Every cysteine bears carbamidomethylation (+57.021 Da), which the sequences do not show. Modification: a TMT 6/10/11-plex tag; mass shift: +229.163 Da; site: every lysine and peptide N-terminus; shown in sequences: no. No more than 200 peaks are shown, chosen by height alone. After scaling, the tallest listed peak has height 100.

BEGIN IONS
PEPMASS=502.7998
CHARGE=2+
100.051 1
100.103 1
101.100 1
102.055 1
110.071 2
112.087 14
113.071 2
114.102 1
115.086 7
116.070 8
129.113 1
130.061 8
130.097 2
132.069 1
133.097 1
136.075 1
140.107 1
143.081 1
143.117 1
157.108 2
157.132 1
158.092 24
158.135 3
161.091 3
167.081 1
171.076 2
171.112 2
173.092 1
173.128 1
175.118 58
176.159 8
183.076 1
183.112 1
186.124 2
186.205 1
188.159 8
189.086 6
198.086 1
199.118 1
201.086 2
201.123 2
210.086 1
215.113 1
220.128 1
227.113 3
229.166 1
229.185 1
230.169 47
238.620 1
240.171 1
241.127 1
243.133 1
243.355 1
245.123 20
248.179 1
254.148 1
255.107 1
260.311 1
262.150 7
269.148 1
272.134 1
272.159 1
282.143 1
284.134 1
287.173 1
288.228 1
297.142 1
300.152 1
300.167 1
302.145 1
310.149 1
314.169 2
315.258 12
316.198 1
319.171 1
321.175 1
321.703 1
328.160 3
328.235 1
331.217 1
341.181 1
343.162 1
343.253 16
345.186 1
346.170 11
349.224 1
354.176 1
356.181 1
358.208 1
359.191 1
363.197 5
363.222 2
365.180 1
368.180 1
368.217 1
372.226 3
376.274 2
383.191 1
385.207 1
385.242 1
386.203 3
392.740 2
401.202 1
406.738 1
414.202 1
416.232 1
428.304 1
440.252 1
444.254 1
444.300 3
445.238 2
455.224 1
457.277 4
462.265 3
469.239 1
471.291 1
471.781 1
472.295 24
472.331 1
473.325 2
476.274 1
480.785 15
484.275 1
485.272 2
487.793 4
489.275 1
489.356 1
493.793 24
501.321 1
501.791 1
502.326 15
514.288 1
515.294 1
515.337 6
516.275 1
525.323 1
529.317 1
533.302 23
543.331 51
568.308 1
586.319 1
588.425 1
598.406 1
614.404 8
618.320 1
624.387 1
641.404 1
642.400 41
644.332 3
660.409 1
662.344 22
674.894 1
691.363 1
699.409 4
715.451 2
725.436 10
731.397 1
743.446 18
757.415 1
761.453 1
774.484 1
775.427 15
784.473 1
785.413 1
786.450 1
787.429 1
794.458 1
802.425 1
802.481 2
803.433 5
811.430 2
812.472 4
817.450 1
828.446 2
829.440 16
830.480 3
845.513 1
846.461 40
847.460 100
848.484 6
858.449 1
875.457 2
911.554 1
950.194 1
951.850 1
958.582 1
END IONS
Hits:
#1 LEAVTSR: secure
Modifications: only the fixed ones | Elemental formula: C40[13C]4H78N11[15N]O14 | Calculated monoisotopic mass: 1003.5865 Da | Explained intensity: 57% | Bonds covered: 6 of 6 | Organism: Nematostella vectensis
What each peak is: imm E 102.06; imm R-NH3 112.09; imm R 129.11; internal-AV-CO 143.12; y1-H2O 157.11; y1-NH3 158.09; internal-TS-CO 161.09; internal-TS-H2O 171.08; internal-AV 171.11; internal-EA-CO 173.09; internal-VT-CO 173.13; y1 175.12; internal-EA-H2O 183.08; internal-VT-H2O 183.11; internal-TS 189.09; internal-EA 201.09; internal-VT 201.12; whole tag 230.17; y2-NH3 245.12; internal-AVT-H2O 254.15; y2 262.15; internal-AVT 272.16; internal-EAV-H2O 282.14; internal-EAV 300.15; a1 315.26; b1 343.25; y3-H2O 345.19; y3-NH3 346.17; internal-AVTS 359.19; y3 363.20; internal-EAVT 401.20; y4-H2O 444.25; a2 444.30; y4-NH3 445.24; y4 462.27; b2 472.30; p-H2O²⁺ 493.79; y5-H2O 515.29; a3 515.34; y5-NH3 516.28; b3-H2O 525.32; y5 533.30; b3 543.33; a4 614.40; b4-H2O 624.39; b4 642.40; y6-H2O 644.33; y6 662.34; a5 715.45; b5-H2O 725.44; b5 743.45; a6 802.48; b6-H2O 812.47; b6 830.48

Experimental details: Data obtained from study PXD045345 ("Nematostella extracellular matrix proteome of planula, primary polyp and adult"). Sample from Nematostella vectensis. Sample details: material: decellularized mesoglea (extracellular matrix). Proteins were proteolysed with trypsin. What were the spectra measured on? Q Exactive.